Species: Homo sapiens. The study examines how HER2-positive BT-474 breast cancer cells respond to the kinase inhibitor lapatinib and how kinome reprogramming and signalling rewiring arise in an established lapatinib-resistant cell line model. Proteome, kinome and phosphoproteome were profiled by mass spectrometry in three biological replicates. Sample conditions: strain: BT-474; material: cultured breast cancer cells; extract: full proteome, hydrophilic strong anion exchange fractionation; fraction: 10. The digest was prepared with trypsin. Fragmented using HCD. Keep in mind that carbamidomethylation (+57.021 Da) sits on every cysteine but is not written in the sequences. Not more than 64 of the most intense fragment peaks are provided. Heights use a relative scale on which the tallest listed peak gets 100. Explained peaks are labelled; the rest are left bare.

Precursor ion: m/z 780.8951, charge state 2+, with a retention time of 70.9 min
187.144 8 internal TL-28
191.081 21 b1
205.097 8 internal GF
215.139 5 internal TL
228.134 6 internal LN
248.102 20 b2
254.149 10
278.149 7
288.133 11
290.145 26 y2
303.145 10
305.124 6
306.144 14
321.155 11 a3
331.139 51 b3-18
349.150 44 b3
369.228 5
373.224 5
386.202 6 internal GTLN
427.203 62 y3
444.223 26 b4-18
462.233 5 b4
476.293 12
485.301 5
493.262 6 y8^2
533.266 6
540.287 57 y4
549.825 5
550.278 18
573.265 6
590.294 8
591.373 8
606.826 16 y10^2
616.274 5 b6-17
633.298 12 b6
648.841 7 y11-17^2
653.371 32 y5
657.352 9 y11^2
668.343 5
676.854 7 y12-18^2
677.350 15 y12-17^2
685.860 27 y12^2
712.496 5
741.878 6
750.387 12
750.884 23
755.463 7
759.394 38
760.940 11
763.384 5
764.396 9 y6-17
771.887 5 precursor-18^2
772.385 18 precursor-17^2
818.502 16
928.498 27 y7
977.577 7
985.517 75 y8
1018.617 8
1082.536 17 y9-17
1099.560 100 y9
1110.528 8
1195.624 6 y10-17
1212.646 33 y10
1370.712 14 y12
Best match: [+43.0058]-FGTLNGFQILHDR
How sure: very high, 99%
Modified residues: carbamylation on the N-terminus | Calculated monoisotopic mass: 1559.7845 Da | Mass error: -5.7 ppm | Explained intensity: 74% | Cleavages seen: 10 of 12 | Neutral mass: 1559.776 Da